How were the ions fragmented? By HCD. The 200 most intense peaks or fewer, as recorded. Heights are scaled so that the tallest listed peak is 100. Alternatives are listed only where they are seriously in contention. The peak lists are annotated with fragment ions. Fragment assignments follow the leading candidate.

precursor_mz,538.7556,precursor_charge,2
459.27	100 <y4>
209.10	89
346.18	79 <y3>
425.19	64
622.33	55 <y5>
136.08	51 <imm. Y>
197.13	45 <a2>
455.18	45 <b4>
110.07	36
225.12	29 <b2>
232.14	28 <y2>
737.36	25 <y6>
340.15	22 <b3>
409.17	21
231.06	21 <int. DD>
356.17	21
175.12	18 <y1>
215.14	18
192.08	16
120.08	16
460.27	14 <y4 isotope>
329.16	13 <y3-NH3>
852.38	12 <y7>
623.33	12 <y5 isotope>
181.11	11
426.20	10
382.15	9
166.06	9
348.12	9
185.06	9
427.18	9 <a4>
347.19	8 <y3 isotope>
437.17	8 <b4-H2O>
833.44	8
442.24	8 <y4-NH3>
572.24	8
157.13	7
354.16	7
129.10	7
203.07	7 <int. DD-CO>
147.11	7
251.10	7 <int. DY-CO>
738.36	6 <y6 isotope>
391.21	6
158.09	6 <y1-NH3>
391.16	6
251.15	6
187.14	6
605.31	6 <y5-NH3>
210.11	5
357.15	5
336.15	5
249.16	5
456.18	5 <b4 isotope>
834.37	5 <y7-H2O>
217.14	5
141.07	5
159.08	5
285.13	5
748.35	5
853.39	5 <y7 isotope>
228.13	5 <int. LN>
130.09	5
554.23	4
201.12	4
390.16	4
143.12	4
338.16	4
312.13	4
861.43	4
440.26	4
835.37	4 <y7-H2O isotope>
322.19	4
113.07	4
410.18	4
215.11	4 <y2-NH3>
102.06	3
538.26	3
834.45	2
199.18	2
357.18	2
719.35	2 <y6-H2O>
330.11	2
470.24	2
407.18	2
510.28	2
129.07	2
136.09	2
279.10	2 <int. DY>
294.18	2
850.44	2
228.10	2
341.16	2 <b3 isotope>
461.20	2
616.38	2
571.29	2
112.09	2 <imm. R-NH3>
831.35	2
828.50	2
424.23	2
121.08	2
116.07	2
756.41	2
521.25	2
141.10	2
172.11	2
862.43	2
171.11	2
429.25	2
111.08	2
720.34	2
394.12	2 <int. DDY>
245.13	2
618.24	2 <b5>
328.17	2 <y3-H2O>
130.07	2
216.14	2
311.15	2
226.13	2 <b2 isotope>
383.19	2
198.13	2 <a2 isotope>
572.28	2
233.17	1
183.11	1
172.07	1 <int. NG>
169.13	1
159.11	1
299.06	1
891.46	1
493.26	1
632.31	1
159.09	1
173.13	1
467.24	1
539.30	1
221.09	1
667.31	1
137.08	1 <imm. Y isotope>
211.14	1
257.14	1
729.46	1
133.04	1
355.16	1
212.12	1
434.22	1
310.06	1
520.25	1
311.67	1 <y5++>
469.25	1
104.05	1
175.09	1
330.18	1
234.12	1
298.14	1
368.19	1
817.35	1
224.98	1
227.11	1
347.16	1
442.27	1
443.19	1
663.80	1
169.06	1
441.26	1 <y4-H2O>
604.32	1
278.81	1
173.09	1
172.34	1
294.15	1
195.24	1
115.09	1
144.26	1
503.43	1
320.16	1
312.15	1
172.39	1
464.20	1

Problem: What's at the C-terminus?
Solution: Arginine, R.

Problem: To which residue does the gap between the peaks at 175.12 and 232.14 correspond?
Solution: The gap equals 57.02 and corresponds to glycine (G), which has a residue mass of 57.02.

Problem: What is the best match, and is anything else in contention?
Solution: [Gln->pyro-Glu]-QLDDYLNGR
Chance of being right: 0.99

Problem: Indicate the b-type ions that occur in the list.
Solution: b2, b3, b4 and b5.

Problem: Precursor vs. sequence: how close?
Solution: Expected m/z 538.7540; deviation +3.0 ppm.

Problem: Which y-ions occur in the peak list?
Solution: y1, y2, y3, y4, y5, y6 and y7.

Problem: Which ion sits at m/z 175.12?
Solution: m/z 175.12: y1, the last residue (R), charge 1+.